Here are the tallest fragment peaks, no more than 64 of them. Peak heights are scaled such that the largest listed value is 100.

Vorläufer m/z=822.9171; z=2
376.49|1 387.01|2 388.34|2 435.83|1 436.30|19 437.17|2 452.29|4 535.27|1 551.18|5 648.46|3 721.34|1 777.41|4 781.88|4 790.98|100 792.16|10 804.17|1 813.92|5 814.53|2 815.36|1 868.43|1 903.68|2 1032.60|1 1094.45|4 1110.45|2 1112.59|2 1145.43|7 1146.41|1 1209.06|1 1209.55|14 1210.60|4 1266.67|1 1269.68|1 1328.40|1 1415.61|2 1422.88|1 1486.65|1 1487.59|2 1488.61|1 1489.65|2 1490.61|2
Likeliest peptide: (+229.16)-SAFIEM(+15.99)GIN(+0.98)GFGR (0.99)
Formula: C70[13C]4H114N17[15N]O22S
Calculated mass: 1643.8180 Da
Error: +1.0 ppm
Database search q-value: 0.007
Observed mass: 1643.820 Da
Explained peaks:
- 436.30: y4
- 551.18: y5
- 648.46: b4
- 777.41: b5
- 1094.45: b8
- 1209.55: b9
- 813.92: precursor-H2O 2+
- 437.17: y4 13C
- 1210.60: b9 13C

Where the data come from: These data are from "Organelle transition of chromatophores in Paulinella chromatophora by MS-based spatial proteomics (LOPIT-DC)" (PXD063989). Species sampled: Paulinella chromatophora. Bead-beating lysis, differential centrifugation into 10 fractions plus lysate; protein aggregation capture with trypsin digestion; TMT 11-plex labelling and pooling; 8 peptide fractions by BioSPE PepFrac tips; Orbitrap Fusion Lumos. Sample details: material: cells; channels: 10 differential centrifugation fractions plus whole cell lysate. Protease: trypsin. Acquisition: CID on Orbitrap Fusion Lumos. The fragment scans are low resolution (about ±0.5 m/z).